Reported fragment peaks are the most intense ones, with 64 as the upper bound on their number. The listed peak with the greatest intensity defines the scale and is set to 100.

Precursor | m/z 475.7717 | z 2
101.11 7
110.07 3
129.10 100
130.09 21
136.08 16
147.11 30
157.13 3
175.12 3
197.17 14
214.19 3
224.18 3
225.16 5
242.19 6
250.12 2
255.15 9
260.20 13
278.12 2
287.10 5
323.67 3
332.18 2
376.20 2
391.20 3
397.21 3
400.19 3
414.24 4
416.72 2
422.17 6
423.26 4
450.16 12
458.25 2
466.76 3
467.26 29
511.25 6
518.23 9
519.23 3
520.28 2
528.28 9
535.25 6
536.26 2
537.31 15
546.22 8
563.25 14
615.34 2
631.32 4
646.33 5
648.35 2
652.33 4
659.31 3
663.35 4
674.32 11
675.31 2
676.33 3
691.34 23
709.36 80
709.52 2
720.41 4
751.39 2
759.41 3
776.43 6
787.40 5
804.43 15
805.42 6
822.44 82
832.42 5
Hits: {"KLGDNYLK": "high"}
Modified residues: none | Precursor error: +5.8 ppm | Bond coverage: 7 of 7 | Observed mass: 949.529 Da
What each peak is:
101.11 7 a1
110.07 3 unknown
129.10 100 y1-H2O
130.09 21 y1-NH3
136.08 16 imm. Y
147.11 30 y1
157.13 3 unknown
175.12 3 unknown
197.17 14 unknown
214.19 3 a2
224.18 3 b2-H2O
225.16 5 b2-NH3
242.19 6 b2
250.12 2 int. NY-CO
255.15 9 unknown
260.20 13 y2
278.12 2 int. NY
287.10 5 int. GDN
323.67 3 unknown
332.18 2 unknown
376.20 2 unknown
391.20 3 int. NYL
397.21 3 b4-NH3
400.19 3 int. LGDN
414.24 4 b4
416.72 2 unknown
422.17 6 unknown
423.26 4 y3
450.16 12 int. GDNY
458.25 2 unknown
466.76 3 prec-H2O^2
467.26 29 prec-NH3^2
511.25 6 b5-NH3
518.23 9 unknown
519.23 3 unknown
520.28 2 y4-NH3
528.28 9 b5
535.25 6 unknown
536.26 2 unknown
537.31 15 y4
546.22 8 unknown
563.25 14 unknown
615.34 2 unknown
631.32 4 unknown
646.33 5 unknown
648.35 2 unknown
652.33 4 y5
659.31 3 unknown
663.35 4 a6
674.32 11 b6-NH3
675.31 2 unknown
676.33 3 unknown
691.34 23 b6
709.36 80 y6
709.52 2 unknown
720.41 4 unknown
751.39 2 unknown
759.41 3 unknown
776.43 6 a7
787.40 5 b7-NH3
804.43 15 b7
805.42 6 unknown
822.44 82 y7
832.42 5 unknown

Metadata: Experimental condition: material: cells; genotype: wild type; treatment: electron donor: ethanol; dose: 20 mM; medium: sulfate basal medium with cobalt and vitamin B12; time: mid-exponential phase. Proteins were digested with trypsin. Instrument: Orbitrap Exploris 480 (fragmentation by HCD).